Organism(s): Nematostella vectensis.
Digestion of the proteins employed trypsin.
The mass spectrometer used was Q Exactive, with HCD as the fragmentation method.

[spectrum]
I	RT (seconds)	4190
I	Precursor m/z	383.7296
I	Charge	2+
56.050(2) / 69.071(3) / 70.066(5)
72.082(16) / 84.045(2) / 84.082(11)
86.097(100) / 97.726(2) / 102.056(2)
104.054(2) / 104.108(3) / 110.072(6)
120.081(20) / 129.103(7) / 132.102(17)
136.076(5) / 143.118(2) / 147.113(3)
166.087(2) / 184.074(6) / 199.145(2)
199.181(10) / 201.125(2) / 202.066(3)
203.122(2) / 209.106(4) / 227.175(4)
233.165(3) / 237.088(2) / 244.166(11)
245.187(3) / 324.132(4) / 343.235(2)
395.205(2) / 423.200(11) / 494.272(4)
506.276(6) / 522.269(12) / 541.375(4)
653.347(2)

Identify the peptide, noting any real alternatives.
* HADVVIL (probable)

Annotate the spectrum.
{"Imm-V": 72.082, "Imm-L/I": 86.097, "Imm-H": 110.072, "y1+": 132.102, "internal-VV": 199.145, "b2+": 209.106, "y2-H2O+": 227.175, "y2+": 245.187, "b3+": 324.132, "a4+": 395.205, "b4+": 423.200, "a5+": 494.272, "b5+": 522.269}

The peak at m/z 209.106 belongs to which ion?
m/z 209.106, ion b2+, the first 2 residues (HA), charge 1+.